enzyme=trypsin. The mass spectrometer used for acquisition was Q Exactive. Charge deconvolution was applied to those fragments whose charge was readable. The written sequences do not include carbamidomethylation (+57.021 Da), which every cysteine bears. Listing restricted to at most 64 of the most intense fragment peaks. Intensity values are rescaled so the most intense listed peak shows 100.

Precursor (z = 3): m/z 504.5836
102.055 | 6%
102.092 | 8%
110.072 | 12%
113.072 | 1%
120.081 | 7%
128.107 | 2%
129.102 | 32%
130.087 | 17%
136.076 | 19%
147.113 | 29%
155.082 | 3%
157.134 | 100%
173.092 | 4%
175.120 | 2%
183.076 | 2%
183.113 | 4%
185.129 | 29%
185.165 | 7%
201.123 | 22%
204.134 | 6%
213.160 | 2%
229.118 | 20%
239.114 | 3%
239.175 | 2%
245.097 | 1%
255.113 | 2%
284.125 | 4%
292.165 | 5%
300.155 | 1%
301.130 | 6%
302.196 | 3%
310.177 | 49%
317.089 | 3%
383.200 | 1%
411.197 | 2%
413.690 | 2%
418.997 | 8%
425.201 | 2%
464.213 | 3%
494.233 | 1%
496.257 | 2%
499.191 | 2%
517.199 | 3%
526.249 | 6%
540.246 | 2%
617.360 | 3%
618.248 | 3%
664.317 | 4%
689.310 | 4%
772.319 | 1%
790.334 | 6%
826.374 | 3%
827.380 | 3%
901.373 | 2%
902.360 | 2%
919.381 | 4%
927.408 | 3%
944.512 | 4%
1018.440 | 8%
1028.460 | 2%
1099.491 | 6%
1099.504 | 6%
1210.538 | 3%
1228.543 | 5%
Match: AIVEATTHYTDYK (0.99)
Molecular formula: C68H102N16O23 | Calculated monoisotopic mass: 1510.7304 Da | Error: -0.9 ppm | Cleavages seen: 11 of 12 | Stretches of unproven order: A1-I2
Peak assignments: y1 at 147.113, y2 at 310.177, y3 at 425.201, y4 at 526.249, y5 at 689.310, y6 at 826.374, y6^2+ at 413.690, y7 at 927.408, y7^2+ at 464.213, y8 at 1028.460, y9 at 1099.504, y10 at 1228.543, y11^2+ at 664.317, b2 at 185.129, y1-H2O at 129.102, y1-NH3 at 130.087, y2-H2O at 292.165, y4-NH3^2+ at 255.113, y10-H2O at 1210.538, a2 at 157.134, int(AT-H2O) at 155.082, int(AT) at 173.092, int(IV-CO) at 185.165, int(VE-CO) at 201.123, int(IV) at 213.160, int(VE) at 229.118, int(TH) at 239.114, int(VEA) at 300.155, int(HY) at 301.130, int(ATTH) at 411.197, int(HYTD) at 517.199, imm E at 102.055, imm H at 110.072, imm Y at 136.076